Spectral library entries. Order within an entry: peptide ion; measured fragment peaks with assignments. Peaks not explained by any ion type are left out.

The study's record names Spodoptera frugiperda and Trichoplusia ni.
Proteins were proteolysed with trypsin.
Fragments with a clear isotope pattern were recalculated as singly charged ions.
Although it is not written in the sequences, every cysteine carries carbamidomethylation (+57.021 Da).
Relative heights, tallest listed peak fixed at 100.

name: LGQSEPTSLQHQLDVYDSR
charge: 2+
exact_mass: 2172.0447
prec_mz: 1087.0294
mz_array: [158.092,171.113,175.119,186.087,198.087,199.071,199.107,216.098,217.082,245.124,255.109,262.151,268.129,273.119,286.139,299.171,368.192,369.175,377.178,386.202,399.224,402.161,497.231,515.244,527.283,540.241,639.309,664.341,754.336,867.419,937.943,978.454,995.478,1132.539,1178.578,1243.573,1260.597,1306.639,1373.678,1460.711,1534.751,1561.768,1640.791,1658.812,1769.839,1787.850,1874.893,1911.915,1985.923,2173.056]
intensity_array: [3,6,9,6,3,3,4,3,5,4,4,100,5,4,3,12,4,4,9,4,3,3,6,3,6,15,36,5,17,20,4,6,22,44,5,12,20,5,11,16,6,3,10,85,7,3,4,4,5,19]
ann: ["y1-NH3","b2","y1","int. GQ","int. QS-H2O","int. SE-H2O","int. PT","int. QS","int. SE","y2-NH3","int. GQS-H2O","y2","int. PTS-H2O","int. GQS","int. PTS","b3","b4-H2O","b4-NH3","y3","b4","int. PTSL","int. GQSE","b5-H2O","b5","int. PTSLQ","y4","y5","int. PTSLQH","y6","y7","y16^2","y8-NH3","y8","y9","b11","y10-NH3","y10","b12","y11","y12","b14","y13","y14-H2O","y14","y15-H2O","y15","y16","b17","y17-NH3","precursor"]
Probability: 0.99

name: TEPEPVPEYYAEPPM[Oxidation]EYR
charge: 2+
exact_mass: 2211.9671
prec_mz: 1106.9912
mz_array: [136.076,175.119,203.102,231.097,306.144,310.138,324.155,328.149,338.182,390.164,423.223,439.178,457.189,553.230,586.288,624.262,635.303,653.312,711.311,744.366,753.306,791.337,808.363,873.409,937.407,944.445,1008.444,1171.508,1270.570,1334.567,1399.621,1496.666,1560.664,1692.786,1756.790]
intensity_array: [5,9,11,16,4,5,42,6,12,20,42,4,5,8,3,5,3,5,5,58,13,5,71,6,11,11,16,14,12,10,4,100,62,23,9]
ann: ["immonium Y","y1","a2","b2","int. PEP-H2O","b3-H2O","int. PEP","b3","y2","int. PEY","int. PEPV","b4-H2O","b4","int. PEYY","int. PVPEY","int. PEYYA","b6-H2O","b6","y5","y6-CH4SO","int. PEYYAE","y6-NH3","y6","y7-CH4SO","y7","y8-CH4SO","y8","y9","y10-CH4SO","y10","y11-CH4SO","y12-CH4SO","y12","y14-CH4SO","y14"]
Probability: 0.99

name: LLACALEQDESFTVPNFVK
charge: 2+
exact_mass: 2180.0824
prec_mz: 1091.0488
mz_array: [120.081,129.102,130.086,133.043,147.113,157.133,185.128,199.180,204.080,212.103,227.175,232.075,243.134,245.076,246.181,298.212,303.112,345.158,355.124,359.171,373.134,393.249,416.196,430.245,458.240,474.200,501.286,507.292,529.280,587.322,604.345,642.365,703.413,804.464,951.535,1014.485,1038.565,1167.607,1282.630,1393.664,1410.691,1539.732,1652.814]
intensity_array: [4,4,2,7,6,2,4,14,5,24,19,16,3,2,4,11,17,19,2,36,3,9,14,10,20,3,6,3,11,5,100,2,8,6,3,3,5,4,5,3,4,5,2]
ann: ["immonium F","y1-H2O","y1-NH3","immonium C(cam)","y1","int. LA-CO","int. LA","a2","int. AC-CO","int. PN","b2","int. AC","int. LE","int. DE","y2","b3","int. ACA","int. LAC","int. EQD-H2O","int. PNF","int. EQD","y3","int. LACA","a4","b4","int. CALE","a5","y4","b5","y5-NH3","y5","b6","y6","y7","y8","b9","y9","y10","y11","y12-NH3","y12","y13","y14"]
Probability: 0.99